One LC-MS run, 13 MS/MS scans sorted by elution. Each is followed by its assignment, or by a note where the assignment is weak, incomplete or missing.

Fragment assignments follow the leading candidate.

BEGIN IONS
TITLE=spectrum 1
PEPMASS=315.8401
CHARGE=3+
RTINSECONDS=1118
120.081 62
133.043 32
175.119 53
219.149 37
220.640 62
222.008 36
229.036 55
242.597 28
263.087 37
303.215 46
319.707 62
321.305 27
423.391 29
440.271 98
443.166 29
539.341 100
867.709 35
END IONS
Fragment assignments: 175.119 y1 +R, 303.215 y2 +K, 440.271 y3 +H, 220.640 y3(2+), 539.341 y4 +V, 319.707 y5(2+) +V, 133.043 a1, 120.081 immonium F
Sequences that fit:
- C(cam)FVVHKR, probability 99%
PTMs: carbamidomethylation on C1; Calculated monoisotopic mass: 944.5014 Da; Share of listed intensity explained: 62%; Neutral mass: 944.498 Da; Residues the ladder does not order: C1-F2

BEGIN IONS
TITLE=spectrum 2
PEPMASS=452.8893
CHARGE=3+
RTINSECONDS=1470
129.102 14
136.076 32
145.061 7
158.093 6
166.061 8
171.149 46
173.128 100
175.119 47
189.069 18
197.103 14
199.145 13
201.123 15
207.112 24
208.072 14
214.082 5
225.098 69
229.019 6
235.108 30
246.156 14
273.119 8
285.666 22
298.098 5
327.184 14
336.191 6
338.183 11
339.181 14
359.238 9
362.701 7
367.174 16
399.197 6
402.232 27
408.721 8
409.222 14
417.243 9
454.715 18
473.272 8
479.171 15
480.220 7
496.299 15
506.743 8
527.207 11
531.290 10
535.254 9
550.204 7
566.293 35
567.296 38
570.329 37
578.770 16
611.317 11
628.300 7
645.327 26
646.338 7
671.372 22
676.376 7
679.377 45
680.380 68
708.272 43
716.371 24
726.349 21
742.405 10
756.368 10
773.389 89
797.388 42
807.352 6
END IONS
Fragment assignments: 175.119 y1 +R, 246.156 y2 +A, 359.238 y3 +I, 496.299 y4 +H, 726.349 y6 +DD, 797.388 y7 +A, 399.197 y7(2+), 506.743 y9(2+) +SQ, 535.254 y10(2+) +G, 578.770 y11(2+) +S, 201.123 b2 +SL, 158.093 y1-17, 454.715 y8-17(2+), 173.128 a2, 273.119 internal-GSQ
Sequences that fit:
- SLSGSQADDHIAR, probability 99%
PTMs: none; Calculated monoisotopic mass: 1355.6430 Da; Share of listed intensity explained: 25%; Neutral mass: 1355.646 Da; Residues the ladder does not order: S1-L2, S5-Q6

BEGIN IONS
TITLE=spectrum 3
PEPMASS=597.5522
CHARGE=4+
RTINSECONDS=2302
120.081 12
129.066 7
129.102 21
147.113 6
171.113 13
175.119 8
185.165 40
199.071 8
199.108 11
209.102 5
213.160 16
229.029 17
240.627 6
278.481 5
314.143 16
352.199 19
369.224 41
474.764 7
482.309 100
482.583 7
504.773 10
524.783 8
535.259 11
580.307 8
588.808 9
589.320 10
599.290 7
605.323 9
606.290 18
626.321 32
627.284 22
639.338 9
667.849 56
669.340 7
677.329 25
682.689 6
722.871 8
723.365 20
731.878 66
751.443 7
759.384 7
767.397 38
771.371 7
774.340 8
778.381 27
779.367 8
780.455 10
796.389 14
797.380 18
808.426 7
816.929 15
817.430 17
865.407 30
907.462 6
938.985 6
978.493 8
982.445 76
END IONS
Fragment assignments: 175.119 y1 +R, 524.783 y9(2+), 588.808 y10(2+) +Q, 639.338 y11(2+) +T, 667.849 y12(2+) +G, 731.878 y13(2+) +Q, 767.397 y14(2+) +A, 816.929 y15(2+) +V, 626.321 y17(3+) +PM(ox), 129.066 b2 +GA, 580.307 y10-17(2+), 722.871 y13-18(2+), 723.365 y13-17(2+), 627.284 internal-PTPSPM(ox), 817.430 y15(2+) isotope
Sequences that fit:
- GAPTPSPM(ox)VAQGTQTPHRPSTPR, probability 75%
- GAPTPSP(ox)MVAQGTQTPHRPSTPR, probability 10%
- other, probability 15%
Neutral mass: 2386.180 Da

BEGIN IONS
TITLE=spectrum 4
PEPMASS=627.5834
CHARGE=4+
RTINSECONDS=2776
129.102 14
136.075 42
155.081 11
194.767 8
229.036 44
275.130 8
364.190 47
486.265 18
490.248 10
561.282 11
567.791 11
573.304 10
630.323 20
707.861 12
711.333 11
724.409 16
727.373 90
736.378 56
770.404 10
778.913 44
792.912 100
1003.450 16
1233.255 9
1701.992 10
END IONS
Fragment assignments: 486.265 y5, 573.304 y6 +S, 630.323 y7 +G, 727.373 y8 +P, 364.190 y8(2+), 724.409 b8, 707.861 b14(2+), 736.378 b15(2+) +G, 792.912 b16(2+) +L, 129.102 y1-18, 155.081 internal-PG
Sequences that fit:
- ASRPLGAAPQAEHQGLPVPGSPGGQK, probability 90%
PTMs: none; Calculated monoisotopic mass: 2506.3041 Da; Share of listed intensity explained: 63%; Neutral mass: 2506.304 Da; Residues the ladder does not order: A1-A8, P9-Q14, P17-V18, P22-K26

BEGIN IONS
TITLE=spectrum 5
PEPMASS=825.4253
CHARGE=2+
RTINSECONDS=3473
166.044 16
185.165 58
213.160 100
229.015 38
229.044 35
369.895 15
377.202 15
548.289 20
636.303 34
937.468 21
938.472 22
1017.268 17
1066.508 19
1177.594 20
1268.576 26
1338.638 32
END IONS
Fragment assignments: 377.202 y3 +TEK, 636.303 y5 +MQ, 937.468 y8 +STL, 1066.508 y9 +E, 213.160 b2 +VL, 185.165 a2, 938.472 y8 isotope
Sequences that fit:
- VLVANSESTLMQTEK, probability 90%
PTMs: none; Calculated monoisotopic mass: 1648.8342 Da; Share of listed intensity explained: 55%; Neutral mass: 1648.836 Da; Residues the ladder does not order: V1-L2, V3-S6, S8-L10, M11-Q12, T13-K15

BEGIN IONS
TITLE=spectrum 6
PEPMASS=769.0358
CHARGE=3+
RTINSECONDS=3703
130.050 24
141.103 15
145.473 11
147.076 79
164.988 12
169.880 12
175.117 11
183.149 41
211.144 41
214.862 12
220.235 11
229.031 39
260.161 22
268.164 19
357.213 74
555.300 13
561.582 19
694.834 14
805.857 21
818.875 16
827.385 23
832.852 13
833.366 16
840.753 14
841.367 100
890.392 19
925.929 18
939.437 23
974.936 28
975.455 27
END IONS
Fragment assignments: 147.076 y1 +Q, 260.161 y2 +L, 357.213 y3 +P, 805.857 b13(2+), 841.367 b14(2+) +A, 939.437 b16(2+) +PV, 130.050 y1-17, 832.852 b14-17(2+), 183.149 internal-PL-28, 211.144 internal-PL, 268.164 internal-APV
Sequences that fit:
- DGK(cam)WQNVHFHC(cam)SGAPVAPLQ, probability 10%
- DGKWQNVH(cam)FHC(cam)SGAPVAPLQ, probability 10%
- DGKWQNVHFH(cam)C(cam)SGAPVAPLQ, probability 10%
- (cam)-DGKWQNVHFHC(cam)SGAPVAPLQ, probability 5%
- other, probability 65%
Neutral mass: 2304.086 Da

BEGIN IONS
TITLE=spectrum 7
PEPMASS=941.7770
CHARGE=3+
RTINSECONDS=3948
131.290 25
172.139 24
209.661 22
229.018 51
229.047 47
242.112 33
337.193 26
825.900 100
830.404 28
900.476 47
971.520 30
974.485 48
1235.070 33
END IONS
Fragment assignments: 900.476 y8, 971.520 y9 +A, 825.900 y15(2+), 974.485 y18(2+) +PLS, 242.112 b3 +SPG, 337.193 b4-18
Sequences that fit:
- SPGLGTDSC(cam)PLSPPSTHC(cam)APTSPTELR as its M+1 isotope, probability 60%
- other, probability 40%
Neutral mass: 2822.309 Da (M+1 peak)

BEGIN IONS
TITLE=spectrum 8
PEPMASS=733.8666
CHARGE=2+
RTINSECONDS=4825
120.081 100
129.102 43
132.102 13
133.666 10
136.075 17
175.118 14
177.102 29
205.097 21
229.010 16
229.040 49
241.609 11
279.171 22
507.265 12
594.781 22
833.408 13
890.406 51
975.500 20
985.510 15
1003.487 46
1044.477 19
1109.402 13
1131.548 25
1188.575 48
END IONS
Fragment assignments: 132.102 y1 +L, 279.171 y2 +F, 890.406 b8, 1003.487 b9 +L, 1131.548 b10 +Q, 1188.575 b11 +G, 594.781 b11(2+), 975.500 a9, 177.102 internal-GF-28, 205.097 internal-GF, 120.081 immonium F
Sequences that fit:
- KLSDQC(cam)TGLQGFL, probability 90%
PTMs: carbamidomethylation on C6; Calculated monoisotopic mass: 1465.7235 Da; Share of listed intensity explained: 63%; Neutral mass: 1465.719 Da; Residues the ladder does not order: K1-G8

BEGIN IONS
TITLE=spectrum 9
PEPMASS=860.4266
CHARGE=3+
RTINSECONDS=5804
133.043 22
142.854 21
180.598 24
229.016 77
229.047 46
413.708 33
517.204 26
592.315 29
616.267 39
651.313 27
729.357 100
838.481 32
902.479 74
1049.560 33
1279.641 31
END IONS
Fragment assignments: 592.315 y5, 902.479 y8 +PNV, 1049.560 y9 +F, 1279.641 y11 +TE, 517.204 b4, 616.267 b5 +V, 729.357 b6 +I, 413.708 b7(2+) +P, 838.481 y8-64, 133.043 immonium C(cam)
Sequences that fit:
- TYHDVIPISC(cam)LTEFPNVVQM(ox)AK as its M+1 isotope, probability 90%
PTMs: carbamidomethylation on C10 and oxidation on M20; Calculated monoisotopic mass: 2577.2607 Da; Share of listed intensity explained: 68%; Neutral mass: 2578.258 Da (M+1 peak); Residues the ladder does not order: T1-D4, I8-L11, T12-E13, P15-V17, V18-K22

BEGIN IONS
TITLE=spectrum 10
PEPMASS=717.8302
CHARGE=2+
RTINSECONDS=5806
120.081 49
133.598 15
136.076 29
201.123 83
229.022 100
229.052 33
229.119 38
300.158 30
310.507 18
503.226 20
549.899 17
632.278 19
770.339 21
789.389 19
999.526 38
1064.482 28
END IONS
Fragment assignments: 503.226 y4, 632.278 y5 +E, 1064.482 y9, 229.119 b2 +DI, 300.158 b3 +A, 201.123 a2, 120.081 immonium F
Sequences that fit:
- DIAAGDFIEHAEF, probability 90%
PTMs: none; Calculated monoisotopic mass: 1433.6463 Da; Share of listed intensity explained: 48%; Neutral mass: 1433.646 Da; Residues the ladder does not order: D1-I2, G5-I8, H10-F13

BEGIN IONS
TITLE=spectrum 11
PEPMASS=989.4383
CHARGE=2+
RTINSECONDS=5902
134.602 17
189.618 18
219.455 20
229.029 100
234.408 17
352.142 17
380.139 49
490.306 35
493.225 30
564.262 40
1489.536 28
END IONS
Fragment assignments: 490.306 y4, 380.139 b3 +C(pyrocam)VH, 493.225 b4 +L, 564.262 b5 +A, 352.142 a3
Sequences that fit:
- C(pyrocam)VHLAAMDANGYSDPFVK, probability 40%
- other, probability 60%
Neutral mass: 1976.862 Da

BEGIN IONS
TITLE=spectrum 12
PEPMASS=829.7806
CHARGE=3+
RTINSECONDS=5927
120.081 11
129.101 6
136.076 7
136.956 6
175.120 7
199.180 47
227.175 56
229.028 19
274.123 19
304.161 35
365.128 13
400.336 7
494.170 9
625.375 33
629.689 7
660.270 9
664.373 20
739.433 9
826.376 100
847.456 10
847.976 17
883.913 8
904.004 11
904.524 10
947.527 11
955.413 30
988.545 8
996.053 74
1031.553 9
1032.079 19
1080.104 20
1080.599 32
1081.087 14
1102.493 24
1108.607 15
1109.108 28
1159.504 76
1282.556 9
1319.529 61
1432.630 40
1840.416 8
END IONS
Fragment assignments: 175.120 y1 +R, 625.375 y11(2+), 739.433 y13(2+) +LD, 847.456 y15(2+) +SE, 904.004 y16(2+) +L, 947.527 y17(2+) +S, 996.053 y18(2+) +P, 1031.553 y19(2+) +A, 1080.104 y20(2+) +P, 1108.607 y21(2+) +G, 1080.599 y20(2+) isotope, 1109.108 y21(2+) isotope
Sequences that fit:
- N(deam)GVGPAPSLSELDLRPPSPINLSR, probability 70%
- NGVGPAPSLSELDLRPPSPINLSR as its M+1 isotope, probability 20%
Neutral mass: 2486.320 Da

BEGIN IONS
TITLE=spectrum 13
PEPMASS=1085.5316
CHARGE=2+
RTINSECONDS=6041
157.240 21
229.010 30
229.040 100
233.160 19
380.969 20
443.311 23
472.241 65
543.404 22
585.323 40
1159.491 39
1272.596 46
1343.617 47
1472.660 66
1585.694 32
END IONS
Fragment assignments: 1159.491 y10, 1343.617 y12 +AI, 1472.660 y13 +E, 472.241 b4, 585.323 b5 +L
Sequences that fit:
- ITEQLIEAINN(deam)GDFEAYTK, probability 70%
- ITEQLIEAIN(deam)NGDFEAYTK, probability 15%
- other, probability 15%
Neutral mass: 2169.049 Da

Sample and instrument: The sample originates from Homo sapiens. Conditions of this sample: material: frontal cortex; clinical group: Alzheimer's disease. Protease: trypsin. Setup: Orbitrap Eclipse, HCD.